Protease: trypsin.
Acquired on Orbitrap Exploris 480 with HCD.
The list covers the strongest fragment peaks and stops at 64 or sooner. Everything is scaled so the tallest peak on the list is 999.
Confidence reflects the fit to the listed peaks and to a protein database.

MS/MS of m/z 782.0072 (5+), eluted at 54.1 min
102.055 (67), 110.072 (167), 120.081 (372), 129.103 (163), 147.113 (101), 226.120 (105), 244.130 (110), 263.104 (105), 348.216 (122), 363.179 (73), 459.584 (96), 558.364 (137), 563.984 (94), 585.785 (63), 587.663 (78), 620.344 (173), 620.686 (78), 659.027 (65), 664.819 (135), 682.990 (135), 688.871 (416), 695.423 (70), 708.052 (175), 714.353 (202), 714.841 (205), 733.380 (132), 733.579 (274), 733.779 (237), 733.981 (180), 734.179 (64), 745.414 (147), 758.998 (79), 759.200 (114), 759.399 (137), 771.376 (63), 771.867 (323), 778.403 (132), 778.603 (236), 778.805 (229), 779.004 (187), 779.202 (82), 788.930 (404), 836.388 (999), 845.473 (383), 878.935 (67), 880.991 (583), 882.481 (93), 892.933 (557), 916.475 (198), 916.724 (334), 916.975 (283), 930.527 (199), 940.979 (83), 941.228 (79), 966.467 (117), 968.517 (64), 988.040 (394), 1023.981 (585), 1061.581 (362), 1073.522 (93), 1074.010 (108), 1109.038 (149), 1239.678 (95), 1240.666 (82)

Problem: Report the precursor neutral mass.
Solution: First m/z − 1.00728, then × 5: 3905.000 Da.

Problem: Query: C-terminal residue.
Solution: K, lysine.

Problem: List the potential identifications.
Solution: DKHEFERVESAVDEIFDVALSLHGTLSGEHGIGLAK
Chance of being right: 0.99

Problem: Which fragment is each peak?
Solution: 836.388 is b_14^2 | 1023.981 is b_17^2 | 880.991 is y_18^2 | 892.933 is b_15^2 | 688.871 is y_14^2 | 788.930 is y_16^2 | 988.040 is y_20^2 | 845.473 is y_17^2 | 120.081 is F immonium | 1061.581 is y_21^2 | 771.867 is b_13^2 | 733.579 is y_34^5 iso1 | 733.779 is y_34^5 iso2 | 778.603 is p-NH3^5 | 778.805 is p-NH3^5 iso1 | 714.353 is b_12^2 | 930.527 is y_19^2 | 779.004 is p-NH3^5 iso2 | 733.981 is y_34^5 iso3 | 708.052 is y_21^3 | 620.344 is y_13^2 | 110.072 is H immonium | 129.103 is y_1-H2O | 1109.038 is b_19^2 | 745.414 is y_15^2 | 558.364 is y_6 | 759.399 is y_35^5 iso2 | 664.819 is b_11^2 | 682.990 is b_17^3 | 733.380 is y_34^5 | 778.403 is p-H2O^5 | 348.216 is y_7^2 | 966.467 is b_16^2 | 759.200 is y_35^5 iso1 | 244.130 is b_2 | 263.104 is internal FD | 226.120 is b_2-H2O | 147.113 is y_1 | 459.584 is y_14^3 | 1239.678 is y_13 | 563.984 is y_17^3 | 1073.522 is b_18^2 | 779.202 is p-NH3^5 iso3 | 758.998 is y_35^5 | 587.663 is y_18^3 | 620.686 is y_19^3 | 363.179 is b_3-H2O | 695.423 is y_7 | 102.055 is E immonium | 659.027 is y_20^3 | 968.517 is y_10 | 585.785 is b_9^2